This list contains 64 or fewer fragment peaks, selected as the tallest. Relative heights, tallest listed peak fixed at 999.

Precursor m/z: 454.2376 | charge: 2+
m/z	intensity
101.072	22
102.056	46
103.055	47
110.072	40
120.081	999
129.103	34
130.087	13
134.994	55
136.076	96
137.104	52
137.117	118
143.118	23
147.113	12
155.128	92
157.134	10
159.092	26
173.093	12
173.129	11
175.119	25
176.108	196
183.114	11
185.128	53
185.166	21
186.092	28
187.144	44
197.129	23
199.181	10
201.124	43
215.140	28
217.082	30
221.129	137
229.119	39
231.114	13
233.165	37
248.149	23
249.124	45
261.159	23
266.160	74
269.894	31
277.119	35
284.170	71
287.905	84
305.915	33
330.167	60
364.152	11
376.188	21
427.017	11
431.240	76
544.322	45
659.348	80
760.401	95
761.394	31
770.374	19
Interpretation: FTDLFEK[Label:13C(6)15N(2)]
Est. probability: 99%
Modified residues: a heavy SILAC label on K7
Precursor mass error: +3.1 ppm
Explained intensity: 66%
Neutral mass: 906.461 Da
Order not fixed by the main ion series: none
Ion assignments: 120.081 -> immonium F; 221.129 -> a2; 137.117 -> y1-H2O; 760.401 -> y6; 155.128 -> y1; 659.348 -> y5; 431.240 -> y3; 266.160 -> y2-H2O; 284.170 -> y2; 330.167 -> TDL internal; 102.056 -> immonium E; 544.322 -> y4; 249.124 -> b2; 201.124 -> DL-CO internal; 229.119 -> DL internal; 233.165 -> LF-CO internal; 277.119 -> FE internal; 217.082 -> TD internal; 261.159 -> LF internal; 376.188 -> DLF internal; 231.114 -> b2-H2O; 364.152 -> b3

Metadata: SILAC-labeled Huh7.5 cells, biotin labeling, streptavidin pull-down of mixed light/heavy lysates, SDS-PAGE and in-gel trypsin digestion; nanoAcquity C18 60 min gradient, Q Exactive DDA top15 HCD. Recorded for this sample: organism: Homo sapiens; hepatitis C virus; strain: Huh7.5; material: cell lysate streptavidin pull-down; extract: biotinylated proteins, streptavidin enrichment, in-gel trypsin digest. Proteins were digested with trypsin. Fragment spectra were generated by HCD and measured on Q Exactive.